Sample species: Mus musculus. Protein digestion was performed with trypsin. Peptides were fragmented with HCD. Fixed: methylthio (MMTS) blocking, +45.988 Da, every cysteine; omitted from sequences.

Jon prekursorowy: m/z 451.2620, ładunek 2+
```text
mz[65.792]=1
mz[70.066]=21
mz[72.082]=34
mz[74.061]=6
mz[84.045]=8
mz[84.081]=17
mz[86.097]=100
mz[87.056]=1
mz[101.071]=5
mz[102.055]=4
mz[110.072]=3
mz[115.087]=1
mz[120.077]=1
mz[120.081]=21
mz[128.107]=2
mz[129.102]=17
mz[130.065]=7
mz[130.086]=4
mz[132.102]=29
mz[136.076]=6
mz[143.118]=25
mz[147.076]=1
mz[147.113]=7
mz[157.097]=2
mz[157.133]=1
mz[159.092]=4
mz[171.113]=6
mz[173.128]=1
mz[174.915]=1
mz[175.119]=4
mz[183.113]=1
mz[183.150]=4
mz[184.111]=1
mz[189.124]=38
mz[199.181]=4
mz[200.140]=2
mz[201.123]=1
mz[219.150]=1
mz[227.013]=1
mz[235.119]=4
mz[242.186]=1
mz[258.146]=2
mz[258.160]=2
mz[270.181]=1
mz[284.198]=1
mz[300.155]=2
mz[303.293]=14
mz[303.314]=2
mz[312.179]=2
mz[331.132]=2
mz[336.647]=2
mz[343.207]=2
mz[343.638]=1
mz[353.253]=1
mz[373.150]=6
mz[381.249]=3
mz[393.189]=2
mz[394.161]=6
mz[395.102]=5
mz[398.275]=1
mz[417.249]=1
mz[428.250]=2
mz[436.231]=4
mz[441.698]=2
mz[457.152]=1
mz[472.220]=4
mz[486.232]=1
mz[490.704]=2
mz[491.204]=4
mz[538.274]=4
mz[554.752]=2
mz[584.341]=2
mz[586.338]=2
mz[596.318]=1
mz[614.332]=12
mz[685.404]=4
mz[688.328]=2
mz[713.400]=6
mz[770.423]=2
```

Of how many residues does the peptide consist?
Residues: 8.

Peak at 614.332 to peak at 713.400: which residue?
Observed difference: 99.068. Matching residue: valine (V). Residue mass: 99.068.

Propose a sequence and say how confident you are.
#1 KLGEWVGL: 0.98

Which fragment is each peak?
72.082 [immonium V], 84.045 [immonium E-H2O], 84.081 [immonium K-NH3], 86.097 [immonium L/I], 102.055 [immonium E], 129.102 [internal VG-CO], 132.102 [y1], 157.097 [internal VG], 159.092 [immonium W], 171.113 [y2-H2O], 189.124 [y2], 242.186 [b2], 270.181 [y3-H2O], 300.155 [internal LGE], 373.150 [internal GEW], 428.250 [b4], 472.220 [internal GEWV], 486.232 [internal LGEW], 586.338 [a5], 596.318 [b5-H2O], 614.332 [b5], 685.404 [a6], 713.400 [b6], 770.423 [b7]